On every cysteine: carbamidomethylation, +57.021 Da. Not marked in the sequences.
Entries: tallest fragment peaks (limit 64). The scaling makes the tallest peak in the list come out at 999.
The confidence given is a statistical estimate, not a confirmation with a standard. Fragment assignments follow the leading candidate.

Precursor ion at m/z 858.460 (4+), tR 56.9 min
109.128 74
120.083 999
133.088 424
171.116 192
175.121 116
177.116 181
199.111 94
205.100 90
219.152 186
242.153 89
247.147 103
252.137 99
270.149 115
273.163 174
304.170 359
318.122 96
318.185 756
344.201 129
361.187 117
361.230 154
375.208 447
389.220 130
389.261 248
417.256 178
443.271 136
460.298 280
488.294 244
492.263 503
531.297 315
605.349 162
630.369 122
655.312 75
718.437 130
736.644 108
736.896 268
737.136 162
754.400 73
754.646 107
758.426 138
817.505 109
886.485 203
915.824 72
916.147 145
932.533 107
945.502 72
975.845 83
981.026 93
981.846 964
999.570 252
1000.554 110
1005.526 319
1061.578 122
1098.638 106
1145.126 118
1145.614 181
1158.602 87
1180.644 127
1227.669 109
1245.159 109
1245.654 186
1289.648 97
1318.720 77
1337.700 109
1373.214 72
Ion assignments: 120.083 (F immonium); 171.116 (b2); 175.121 (y1); 199.111 (internal PT); 205.100 (internal GF); 219.152 (internal FV-CO); 242.153 (internal QL); 247.147 (internal FV); 252.137 (internal APT-H2O); 270.149 (internal APT); 304.170 (internal GFV); 318.185 (b3); 375.208 (internal GFVA); 389.261 (a4); 417.256 (b4); 460.298 (a5); 488.294 (b5); 492.263 (y4); 531.297 (y9++); 605.349 (y5); 718.437 (y6); 817.505 (y7); 932.533 (y8); 945.502 (y16++); 981.026 (y17++); 981.846 (y27+++); 1005.526 (y28+++); 1061.578 (y9); 1180.644 (y21++); 1245.159 (y22++); 1245.654 (y22++ isotope); 1318.720 (y11); 1337.700 (y24++); 1373.214 (y25++)
Match: LGFVAPTAGQEASQLASHYAIEKEDVLLPGYR
Confidence: very high
Intensity explained: 66% | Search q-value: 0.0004 | Taxon: Carnobacterium divergens | Order taken from the database: L1-G2, P6-T7, G9-Q10, A12-L15, S17-I21, E22-K23, P29-Y31

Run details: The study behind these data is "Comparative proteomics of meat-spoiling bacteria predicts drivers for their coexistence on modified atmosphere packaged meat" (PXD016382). Experimental condition: material: bacterial cells; medium: meat simulation medium; time: exponential growth phase. The proteins had been digested by trypsin. The measurements used Q Exactive HF-X as the mass spectrometer and HCD for fragmentation.